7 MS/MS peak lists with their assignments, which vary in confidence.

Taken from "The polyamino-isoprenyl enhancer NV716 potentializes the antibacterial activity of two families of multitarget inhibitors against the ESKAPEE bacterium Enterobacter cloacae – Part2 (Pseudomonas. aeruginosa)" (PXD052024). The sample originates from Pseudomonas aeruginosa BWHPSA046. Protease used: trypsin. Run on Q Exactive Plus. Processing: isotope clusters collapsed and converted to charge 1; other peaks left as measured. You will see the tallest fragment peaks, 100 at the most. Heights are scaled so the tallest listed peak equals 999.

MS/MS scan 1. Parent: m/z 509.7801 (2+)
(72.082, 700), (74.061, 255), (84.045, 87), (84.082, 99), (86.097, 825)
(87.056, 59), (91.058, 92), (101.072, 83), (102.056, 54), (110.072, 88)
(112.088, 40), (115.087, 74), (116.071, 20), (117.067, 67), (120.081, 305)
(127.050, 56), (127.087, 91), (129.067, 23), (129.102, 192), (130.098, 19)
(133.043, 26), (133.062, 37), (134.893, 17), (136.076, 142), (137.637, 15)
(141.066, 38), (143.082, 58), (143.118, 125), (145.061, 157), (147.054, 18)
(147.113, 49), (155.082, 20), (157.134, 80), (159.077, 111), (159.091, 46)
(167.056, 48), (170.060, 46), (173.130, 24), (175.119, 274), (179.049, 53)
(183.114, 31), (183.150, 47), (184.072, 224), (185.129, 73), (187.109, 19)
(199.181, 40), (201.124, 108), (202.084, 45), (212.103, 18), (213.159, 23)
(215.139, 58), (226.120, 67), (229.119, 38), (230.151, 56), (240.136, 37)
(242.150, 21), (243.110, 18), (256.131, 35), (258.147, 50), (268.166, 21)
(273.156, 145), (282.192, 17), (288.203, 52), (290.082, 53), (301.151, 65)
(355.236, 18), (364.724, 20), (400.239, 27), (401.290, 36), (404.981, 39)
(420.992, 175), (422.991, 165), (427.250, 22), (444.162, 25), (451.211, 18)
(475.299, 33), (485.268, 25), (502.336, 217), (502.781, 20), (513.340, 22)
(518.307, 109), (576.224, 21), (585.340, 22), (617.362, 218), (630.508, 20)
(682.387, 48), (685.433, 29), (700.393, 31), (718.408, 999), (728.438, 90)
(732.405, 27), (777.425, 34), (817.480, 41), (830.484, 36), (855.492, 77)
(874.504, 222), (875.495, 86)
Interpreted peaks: 72.08 is imm(V), 74.06 is imm(T), 86.10 is imm(L/I), 112.09 is imm(R-NH3), 117.07 is a1, 145.06 is b1, 173.13 is internal-VT-CO, 175.12 is y1, 183.11 is internal-VT-H2O, 184.07 is b2-H2O, 201.12 is internal-VT, 202.08 is b2, 215.14 is internal-TI, 240.14 is internal-GVT-H2O, 258.15 is internal-GVT, 273.16 is a3, 288.20 is y2, 301.15 is b3, 400.24 is y7-H2O^2, 401.29 is y3, 502.34 is y4, 617.36 is y5, 700.39 is y6-H2O, 718.41 is y6, 817.48 is y7, 874.50 is y8
Interpretation: [+43.0058]-TGVTDTILR [0.85]
Explained intensity: 55%; Bond coverage: 8 of 8

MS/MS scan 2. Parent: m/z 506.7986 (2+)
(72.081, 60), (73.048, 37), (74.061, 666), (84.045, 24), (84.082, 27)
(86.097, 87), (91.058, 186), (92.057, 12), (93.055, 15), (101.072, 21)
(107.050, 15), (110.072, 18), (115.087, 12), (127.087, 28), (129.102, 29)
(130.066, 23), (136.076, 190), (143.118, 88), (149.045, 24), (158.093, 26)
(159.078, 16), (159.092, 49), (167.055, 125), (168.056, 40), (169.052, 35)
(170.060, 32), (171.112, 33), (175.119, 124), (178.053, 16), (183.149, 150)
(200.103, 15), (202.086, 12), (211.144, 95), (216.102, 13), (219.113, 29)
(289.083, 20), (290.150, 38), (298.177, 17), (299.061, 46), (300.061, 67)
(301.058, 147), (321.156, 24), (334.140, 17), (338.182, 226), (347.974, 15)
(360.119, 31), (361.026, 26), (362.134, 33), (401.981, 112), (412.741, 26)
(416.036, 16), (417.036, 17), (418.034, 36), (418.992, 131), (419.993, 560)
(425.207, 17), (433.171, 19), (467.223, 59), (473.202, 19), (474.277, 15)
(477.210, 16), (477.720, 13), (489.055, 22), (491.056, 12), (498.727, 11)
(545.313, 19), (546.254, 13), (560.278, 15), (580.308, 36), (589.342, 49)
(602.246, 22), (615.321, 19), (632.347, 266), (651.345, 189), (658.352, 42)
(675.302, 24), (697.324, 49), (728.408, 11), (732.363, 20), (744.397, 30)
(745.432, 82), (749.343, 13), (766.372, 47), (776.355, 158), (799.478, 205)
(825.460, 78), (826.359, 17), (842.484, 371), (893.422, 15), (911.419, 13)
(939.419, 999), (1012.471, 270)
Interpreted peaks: 72.08 is imm(V), 84.05 is imm(Q-NH3), 86.10 is imm(L/I), 101.07 is imm(Q), 143.12 is a2, 158.09 is y1-NH3, 171.11 is b2, 175.12 is y1, 412.74 is y7-H2O^2, 474.28 is y3, 545.31 is y4, 615.32 is y5-NH3, 632.35 is y5, 728.41 is y6-NH3, 745.43 is y6, 825.46 is y7-NH3, 842.48 is y7
Interpretation: AVPLSAQK[+43.0058]R [0.90]
Explained intensity: 19%; Bond coverage: 6 of 8

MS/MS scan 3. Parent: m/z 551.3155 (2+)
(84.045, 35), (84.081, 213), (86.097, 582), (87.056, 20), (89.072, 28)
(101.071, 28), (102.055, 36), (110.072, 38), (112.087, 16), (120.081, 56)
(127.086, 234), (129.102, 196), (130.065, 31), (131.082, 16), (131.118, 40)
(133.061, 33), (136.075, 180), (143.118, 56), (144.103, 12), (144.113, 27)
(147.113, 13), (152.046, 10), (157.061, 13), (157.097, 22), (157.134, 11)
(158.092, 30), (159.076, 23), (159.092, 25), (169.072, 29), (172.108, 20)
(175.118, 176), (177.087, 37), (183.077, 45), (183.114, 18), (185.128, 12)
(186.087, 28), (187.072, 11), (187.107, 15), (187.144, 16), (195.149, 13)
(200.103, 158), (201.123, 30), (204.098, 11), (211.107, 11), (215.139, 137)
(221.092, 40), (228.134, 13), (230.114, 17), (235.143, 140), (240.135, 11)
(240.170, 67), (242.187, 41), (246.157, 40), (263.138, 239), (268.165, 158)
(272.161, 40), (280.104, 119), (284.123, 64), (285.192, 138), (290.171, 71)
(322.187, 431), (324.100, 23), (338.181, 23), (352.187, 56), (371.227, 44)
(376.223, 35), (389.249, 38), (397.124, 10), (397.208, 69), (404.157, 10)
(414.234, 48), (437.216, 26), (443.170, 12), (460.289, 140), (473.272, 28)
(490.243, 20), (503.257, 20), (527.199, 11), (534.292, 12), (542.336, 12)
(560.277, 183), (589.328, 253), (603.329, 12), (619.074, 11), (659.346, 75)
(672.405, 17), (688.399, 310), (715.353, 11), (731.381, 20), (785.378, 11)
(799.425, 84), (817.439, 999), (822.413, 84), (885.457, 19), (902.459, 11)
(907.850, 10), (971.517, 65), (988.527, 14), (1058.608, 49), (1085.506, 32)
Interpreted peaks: 84.05 is imm(E-H2O), 86.10 is imm(L/I), 102.06 is imm(E), 112.09 is imm(R-NH3), 158.09 is y1-NH3, 175.12 is y1, 187.14 is internal-TI-CO, 215.14 is internal-TI, 268.17 is b2-NH3, 285.19 is b2, 389.25 is y3, 397.21 is b3-NH3, 414.23 is b3, 460.29 is y4, 589.33 is y5, 688.40 is y6, 799.43 is y7-H2O, 817.44 is y7, 971.52 is y8-NH3
Interpretation: LK[+43.0058]EVEATIR [0.85]
Explained intensity: 45%; Bond coverage: 6 of 8

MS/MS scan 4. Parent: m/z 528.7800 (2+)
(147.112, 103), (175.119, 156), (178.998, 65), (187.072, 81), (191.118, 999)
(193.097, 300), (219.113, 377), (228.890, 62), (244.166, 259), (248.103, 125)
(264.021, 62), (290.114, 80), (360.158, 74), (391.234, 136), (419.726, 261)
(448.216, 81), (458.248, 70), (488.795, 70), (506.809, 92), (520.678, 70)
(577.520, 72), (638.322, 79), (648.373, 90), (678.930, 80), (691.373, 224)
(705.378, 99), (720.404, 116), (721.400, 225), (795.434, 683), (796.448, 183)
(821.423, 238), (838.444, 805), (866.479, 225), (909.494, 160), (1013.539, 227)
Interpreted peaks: 147.11 is y1, 191.12 is a2, 219.11 is b2, 244.17 is y2, 391.23 is y3, 419.73 is y6^2, 448.22 is internal-FEK[+43.0058], 691.37 is y5, 821.42 is y6-NH3, 838.44 is y6
Interpretation: FAFEK[+43.0058]FPK [0.90]
Explained intensity: 50%; Bond coverage: 5 of 7

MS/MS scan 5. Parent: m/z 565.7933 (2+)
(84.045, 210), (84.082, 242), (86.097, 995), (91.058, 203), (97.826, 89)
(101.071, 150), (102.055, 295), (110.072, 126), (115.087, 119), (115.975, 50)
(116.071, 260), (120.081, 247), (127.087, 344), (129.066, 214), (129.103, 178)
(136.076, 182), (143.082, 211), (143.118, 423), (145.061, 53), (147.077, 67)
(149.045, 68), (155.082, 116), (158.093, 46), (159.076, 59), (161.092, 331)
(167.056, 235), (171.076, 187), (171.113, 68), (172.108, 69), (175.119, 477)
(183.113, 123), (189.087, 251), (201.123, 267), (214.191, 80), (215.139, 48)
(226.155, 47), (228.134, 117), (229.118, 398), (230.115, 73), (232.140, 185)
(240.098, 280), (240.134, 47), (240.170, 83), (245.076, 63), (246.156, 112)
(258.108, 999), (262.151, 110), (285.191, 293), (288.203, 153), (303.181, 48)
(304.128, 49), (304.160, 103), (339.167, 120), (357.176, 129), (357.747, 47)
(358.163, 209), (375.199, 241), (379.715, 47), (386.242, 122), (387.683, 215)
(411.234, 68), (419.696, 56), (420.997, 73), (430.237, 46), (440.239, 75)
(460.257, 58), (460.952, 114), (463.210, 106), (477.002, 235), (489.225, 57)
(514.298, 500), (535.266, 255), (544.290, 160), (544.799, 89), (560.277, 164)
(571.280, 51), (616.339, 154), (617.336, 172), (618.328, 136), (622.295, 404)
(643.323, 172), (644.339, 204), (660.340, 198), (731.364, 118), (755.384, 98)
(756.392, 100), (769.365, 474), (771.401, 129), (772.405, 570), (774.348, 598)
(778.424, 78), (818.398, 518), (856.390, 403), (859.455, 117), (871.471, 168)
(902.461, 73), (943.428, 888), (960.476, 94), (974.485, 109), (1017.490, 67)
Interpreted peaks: 84.05 is imm(E-H2O), 86.10 is imm(L/I), 102.06 is imm(E), 158.09 is y1-NH3, 175.12 is y1, 201.12 is a2, 229.12 is b2, 304.16 is y2, 358.16 is b3, 375.20 is y3, 643.32 is y5-NH3, 660.34 is y5, 756.39 is b6, 902.46 is y7, 1017.49 is y8
Interpretation: LDELNK[+43.0058]AER [0.75]

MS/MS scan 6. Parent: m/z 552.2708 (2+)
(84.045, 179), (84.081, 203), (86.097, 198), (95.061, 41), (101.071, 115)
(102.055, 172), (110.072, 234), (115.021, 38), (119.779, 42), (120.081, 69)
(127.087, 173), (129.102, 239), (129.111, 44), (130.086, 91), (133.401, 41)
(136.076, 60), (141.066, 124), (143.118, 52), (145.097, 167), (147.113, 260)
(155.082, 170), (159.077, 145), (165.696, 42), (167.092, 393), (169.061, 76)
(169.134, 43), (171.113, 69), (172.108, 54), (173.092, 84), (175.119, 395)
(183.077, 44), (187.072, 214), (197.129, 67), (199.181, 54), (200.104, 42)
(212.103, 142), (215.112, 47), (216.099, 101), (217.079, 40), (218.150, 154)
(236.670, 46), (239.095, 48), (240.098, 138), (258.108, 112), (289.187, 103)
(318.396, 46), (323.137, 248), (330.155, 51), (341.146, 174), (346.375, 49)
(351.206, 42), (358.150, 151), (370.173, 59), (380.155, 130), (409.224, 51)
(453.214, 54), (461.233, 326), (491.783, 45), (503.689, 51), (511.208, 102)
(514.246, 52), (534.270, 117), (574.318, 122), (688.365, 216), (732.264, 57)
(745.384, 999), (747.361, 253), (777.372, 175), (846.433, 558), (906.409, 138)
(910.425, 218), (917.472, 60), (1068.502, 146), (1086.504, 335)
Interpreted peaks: 84.05 is imm(E-H2O), 84.08 is imm(K-NH3), 86.10 is imm(L/I), 102.06 is a1, 129.10 is y1-H2O, 130.09 is y1-NH3, 147.11 is y1, 159.08 is a2, 169.06 is b2-H2O, 187.07 is b2, 218.15 is y2, 240.10 is b3-H2O, 258.11 is b3, 289.19 is y3, 341.15 is b4-H2O, 461.23 is y4, 574.32 is y5, 688.37 is y6, 745.38 is y7, 846.43 is y8, 917.47 is y9
Interpretation: EGATGNID[+57.0215]AAK [0.90]
Explained intensity: 46%; Bond coverage: 9 of 10

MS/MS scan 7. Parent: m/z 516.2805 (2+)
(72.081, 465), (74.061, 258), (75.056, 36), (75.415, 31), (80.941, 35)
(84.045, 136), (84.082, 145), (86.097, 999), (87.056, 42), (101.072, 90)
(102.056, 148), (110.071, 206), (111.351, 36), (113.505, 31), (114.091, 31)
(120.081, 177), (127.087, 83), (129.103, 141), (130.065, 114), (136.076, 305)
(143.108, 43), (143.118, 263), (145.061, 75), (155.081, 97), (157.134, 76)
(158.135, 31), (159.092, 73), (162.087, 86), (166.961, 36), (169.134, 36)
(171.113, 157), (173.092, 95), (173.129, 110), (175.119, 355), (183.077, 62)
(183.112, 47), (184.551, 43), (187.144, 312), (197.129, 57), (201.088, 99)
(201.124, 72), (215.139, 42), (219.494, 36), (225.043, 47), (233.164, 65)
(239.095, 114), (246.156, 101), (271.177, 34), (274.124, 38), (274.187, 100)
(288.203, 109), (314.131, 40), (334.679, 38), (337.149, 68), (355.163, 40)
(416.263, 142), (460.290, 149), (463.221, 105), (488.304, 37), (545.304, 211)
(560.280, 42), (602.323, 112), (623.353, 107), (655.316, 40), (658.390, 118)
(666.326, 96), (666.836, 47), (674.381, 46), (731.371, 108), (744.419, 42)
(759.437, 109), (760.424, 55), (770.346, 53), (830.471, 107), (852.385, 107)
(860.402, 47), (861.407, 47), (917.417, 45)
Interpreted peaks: 74.06 is imm(T), 84.05 is imm(E-H2O), 86.10 is imm(L/I), 101.07 is imm(Q), 102.06 is a1, 173.09 is a2, 175.12 is y1, 183.08 is b2-H2O, 201.09 is b2, 271.18 is y2-NH3, 288.20 is y2, 355.16 is b4-H2O, 416.26 is y3, 545.30 is y4, 658.39 is y5, 759.44 is y6, 830.47 is y7
Interpretation: EAATIEQLR picked at isotope +1 [0.99]
Explained intensity: 36%; Bond coverage: 7 of 8